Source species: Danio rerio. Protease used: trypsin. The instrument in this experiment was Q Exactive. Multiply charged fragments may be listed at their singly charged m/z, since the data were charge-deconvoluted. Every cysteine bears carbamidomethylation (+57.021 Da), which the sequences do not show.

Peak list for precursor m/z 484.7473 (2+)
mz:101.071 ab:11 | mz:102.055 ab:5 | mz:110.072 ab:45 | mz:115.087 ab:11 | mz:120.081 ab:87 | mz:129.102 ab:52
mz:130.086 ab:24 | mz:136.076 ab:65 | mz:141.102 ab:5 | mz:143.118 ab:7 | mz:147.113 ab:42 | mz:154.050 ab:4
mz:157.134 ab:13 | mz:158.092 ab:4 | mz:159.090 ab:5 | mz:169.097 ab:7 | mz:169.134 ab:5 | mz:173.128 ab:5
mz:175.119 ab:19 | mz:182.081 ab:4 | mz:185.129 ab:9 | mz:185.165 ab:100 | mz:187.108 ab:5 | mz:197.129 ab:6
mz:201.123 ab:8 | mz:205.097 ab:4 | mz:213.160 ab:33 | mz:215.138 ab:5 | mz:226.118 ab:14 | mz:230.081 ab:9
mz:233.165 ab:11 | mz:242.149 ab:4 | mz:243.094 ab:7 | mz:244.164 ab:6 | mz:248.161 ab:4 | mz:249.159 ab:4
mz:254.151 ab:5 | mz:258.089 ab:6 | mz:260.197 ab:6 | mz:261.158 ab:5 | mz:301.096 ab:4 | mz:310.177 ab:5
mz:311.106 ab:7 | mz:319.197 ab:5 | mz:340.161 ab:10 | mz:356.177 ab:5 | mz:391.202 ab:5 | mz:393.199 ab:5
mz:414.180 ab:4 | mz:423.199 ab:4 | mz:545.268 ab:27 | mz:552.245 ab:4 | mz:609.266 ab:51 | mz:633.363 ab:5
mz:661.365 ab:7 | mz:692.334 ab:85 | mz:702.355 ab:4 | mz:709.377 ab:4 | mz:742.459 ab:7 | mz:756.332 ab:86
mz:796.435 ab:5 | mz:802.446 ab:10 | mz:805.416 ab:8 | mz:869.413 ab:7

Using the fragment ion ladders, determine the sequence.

The precursor m/z of 484.7473 at charge 2+ translates to a neutral mass of 967.480 Da.

The y series is read from the C-terminus and starts from water plus a proton (19.018):
y1 175.119: +156.101 = R
y3 423.199: +248.080 = possibly M(+15.99) + T (order not shown)
y4 552.245: +129.046 = E
y5 609.266: +57.021 = G
y6 756.332: +147.066 = F
y7 869.413: +113.081 = L/I
How far from the last y ion to MH+? 99.07 = V

So far the sequence reads VLFGE[gap 248.080]R, with masses in place of the unread parts. Mass does not tell L from I, so L stands for either.

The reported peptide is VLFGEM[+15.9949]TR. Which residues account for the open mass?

248.080: M[+15.9949]T, 248.083 by calculation
Whole peptide: calculated 967.480 Da, measured 967.480.

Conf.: 99%
Annotation: Imm-E (102.055); Imm-F (120.081); y1-NH3 (158.092); y1 (175.119); a2 (185.165); b2 (213.160); y3 (423.199); y5-CH4SO (545.268); y4 (552.245); y5 (609.266); y6-CH4SO (692.334); y6 (756.332); y7-CH4SO (805.416); y7 (869.413)